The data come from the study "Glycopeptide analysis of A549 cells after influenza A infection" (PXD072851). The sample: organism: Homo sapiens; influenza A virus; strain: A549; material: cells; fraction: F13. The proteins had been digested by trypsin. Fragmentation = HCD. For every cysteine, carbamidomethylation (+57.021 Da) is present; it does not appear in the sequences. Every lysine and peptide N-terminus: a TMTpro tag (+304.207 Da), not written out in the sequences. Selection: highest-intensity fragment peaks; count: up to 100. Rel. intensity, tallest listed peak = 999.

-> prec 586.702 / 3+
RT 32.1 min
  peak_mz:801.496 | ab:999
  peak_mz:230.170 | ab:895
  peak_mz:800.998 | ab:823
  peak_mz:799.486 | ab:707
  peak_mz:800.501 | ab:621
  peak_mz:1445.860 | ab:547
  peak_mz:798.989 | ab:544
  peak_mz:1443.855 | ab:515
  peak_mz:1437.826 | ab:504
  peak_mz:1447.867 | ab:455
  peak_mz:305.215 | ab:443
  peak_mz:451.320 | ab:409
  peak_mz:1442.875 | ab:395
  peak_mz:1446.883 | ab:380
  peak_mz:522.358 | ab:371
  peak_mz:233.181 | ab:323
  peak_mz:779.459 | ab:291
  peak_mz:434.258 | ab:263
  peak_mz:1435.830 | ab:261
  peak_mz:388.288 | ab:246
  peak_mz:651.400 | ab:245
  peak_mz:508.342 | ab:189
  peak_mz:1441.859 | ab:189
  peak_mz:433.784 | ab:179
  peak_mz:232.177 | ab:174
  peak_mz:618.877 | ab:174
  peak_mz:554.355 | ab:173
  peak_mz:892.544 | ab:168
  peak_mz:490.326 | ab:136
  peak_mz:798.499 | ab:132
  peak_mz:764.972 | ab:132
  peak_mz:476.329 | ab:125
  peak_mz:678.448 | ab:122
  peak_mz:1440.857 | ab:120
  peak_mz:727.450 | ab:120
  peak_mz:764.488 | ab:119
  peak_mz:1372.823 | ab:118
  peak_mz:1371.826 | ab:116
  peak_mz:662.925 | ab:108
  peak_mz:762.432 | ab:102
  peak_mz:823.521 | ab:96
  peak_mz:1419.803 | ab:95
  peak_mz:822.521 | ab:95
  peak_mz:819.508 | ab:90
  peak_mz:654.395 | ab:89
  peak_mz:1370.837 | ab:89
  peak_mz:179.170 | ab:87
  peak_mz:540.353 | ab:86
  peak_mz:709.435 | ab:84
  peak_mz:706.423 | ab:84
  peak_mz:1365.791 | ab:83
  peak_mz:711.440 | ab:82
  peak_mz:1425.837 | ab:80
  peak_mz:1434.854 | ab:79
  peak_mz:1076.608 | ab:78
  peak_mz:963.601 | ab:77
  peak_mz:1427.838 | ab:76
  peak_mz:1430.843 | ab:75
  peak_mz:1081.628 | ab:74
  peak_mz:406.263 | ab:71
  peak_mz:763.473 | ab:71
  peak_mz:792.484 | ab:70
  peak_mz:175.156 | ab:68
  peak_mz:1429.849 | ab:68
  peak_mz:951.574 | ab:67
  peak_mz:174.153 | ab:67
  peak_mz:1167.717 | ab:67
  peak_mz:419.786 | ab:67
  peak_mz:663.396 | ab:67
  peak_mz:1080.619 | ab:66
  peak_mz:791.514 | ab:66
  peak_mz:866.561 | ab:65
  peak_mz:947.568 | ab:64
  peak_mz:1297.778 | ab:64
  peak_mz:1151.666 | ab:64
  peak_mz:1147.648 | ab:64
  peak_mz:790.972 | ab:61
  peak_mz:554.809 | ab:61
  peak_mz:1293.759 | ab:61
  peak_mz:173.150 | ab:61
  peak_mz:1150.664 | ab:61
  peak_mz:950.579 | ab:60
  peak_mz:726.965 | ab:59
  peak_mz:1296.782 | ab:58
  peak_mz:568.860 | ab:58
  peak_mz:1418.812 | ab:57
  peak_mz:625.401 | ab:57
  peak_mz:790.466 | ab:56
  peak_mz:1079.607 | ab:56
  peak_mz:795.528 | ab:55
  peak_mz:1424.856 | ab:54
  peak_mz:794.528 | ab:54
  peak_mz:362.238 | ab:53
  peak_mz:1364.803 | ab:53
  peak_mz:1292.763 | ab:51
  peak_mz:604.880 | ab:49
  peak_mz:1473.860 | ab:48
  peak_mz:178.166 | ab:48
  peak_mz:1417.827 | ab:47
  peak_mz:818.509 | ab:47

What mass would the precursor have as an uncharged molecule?
With 1.00728 as the proton mass, (m/z − 1.00728) × 3 = 1757.084 Da.

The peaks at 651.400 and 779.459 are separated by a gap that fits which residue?
A difference of 128.059 is observed; it matches glutamine (Q), residue mass 128.059.

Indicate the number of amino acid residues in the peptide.
7 residues in total.

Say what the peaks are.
{"451.320": "y_1", "522.358": "y_2", "651.400": "y_3", "779.459": "y_4", "892.544": "y_5", "662.925": "y_6++", "434.258": "b_1", "866.561": "b_2", "433.784": "b_2++", "490.326": "b_3++", "554.355": "b_4++", "618.877": "b_5++", "654.395": "b_6++", "762.432": "y_4-NH3", "406.263": "a_1", "305.215": "tag ion"}

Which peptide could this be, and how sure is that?
- EKIQEAK (0.99)

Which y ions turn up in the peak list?
y1, y2, y3, y4, y5 and y6.

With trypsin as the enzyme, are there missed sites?
The number of missed sites is 1: after K2.

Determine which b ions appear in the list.
b1, b2, b3, b4, b5 and b6.